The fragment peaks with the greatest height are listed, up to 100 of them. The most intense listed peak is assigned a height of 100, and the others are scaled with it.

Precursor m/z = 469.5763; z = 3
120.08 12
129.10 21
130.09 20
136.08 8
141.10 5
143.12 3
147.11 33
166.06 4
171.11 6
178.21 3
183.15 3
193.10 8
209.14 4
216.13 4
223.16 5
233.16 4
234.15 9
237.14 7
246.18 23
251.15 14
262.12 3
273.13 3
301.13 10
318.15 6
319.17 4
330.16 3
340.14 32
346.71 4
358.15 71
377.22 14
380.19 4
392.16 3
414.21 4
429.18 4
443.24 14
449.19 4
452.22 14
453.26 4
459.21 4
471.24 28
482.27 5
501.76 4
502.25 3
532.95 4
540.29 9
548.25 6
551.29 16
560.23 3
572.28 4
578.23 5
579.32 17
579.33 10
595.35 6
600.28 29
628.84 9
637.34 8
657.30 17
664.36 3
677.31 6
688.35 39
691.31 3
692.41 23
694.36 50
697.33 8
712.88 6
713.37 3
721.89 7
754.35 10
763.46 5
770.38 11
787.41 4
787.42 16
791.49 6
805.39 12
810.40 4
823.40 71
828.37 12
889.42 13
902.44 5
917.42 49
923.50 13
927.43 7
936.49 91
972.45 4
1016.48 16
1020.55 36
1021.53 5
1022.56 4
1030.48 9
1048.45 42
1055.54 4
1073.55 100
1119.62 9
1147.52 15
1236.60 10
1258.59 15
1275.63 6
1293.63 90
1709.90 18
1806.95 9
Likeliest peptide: IGYHLEGPYMVK, probability 99%
Mods: none | Monoisotopic mass: 1405.7064 Da | Matched intensity: 52% | Bonds covered: 11 of 11 | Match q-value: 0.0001 | Observed mass: 1405.707 Da
Peak identities:
147.11  y1
246.18  y2
377.22  y3
540.29  y4
637.34  y5
319.17  y5(2+)
694.36  y6
823.40  y7
936.49  y8
1073.55  y9
1236.60  y10
1293.63  y11
171.11  b2
471.24  b4
770.38  b7
129.10  y1-H2O
130.09  y1-NH3
805.39  y7-H2O
1055.54  y9-H2O
1275.63  y11-H2O
143.12  a2
443.24  a4
223.16  internal HL-CO
251.15  internal HL
273.13  internal YH-CO
301.13  internal YH
318.15  internal GPY
358.15  internal GYH
380.19  internal HLE
392.16  internal PYM
414.21  internal YHL
449.19  internal GPYM
136.08  imm. Y

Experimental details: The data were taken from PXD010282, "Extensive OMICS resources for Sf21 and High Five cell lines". Organisms in this study: Spodoptera frugiperda and Trichoplusia ni. Sample conditions: strain: High Five; material: cells; extract: tryptic peptides, high pH reversed-phase prefractionated; method: MaxQuant Andromeda peak list, HCD FTMS. For digestion, trypsin was used. Fragment m/z values are singly charged equivalents where a charge could be assigned, and as recorded otherwise.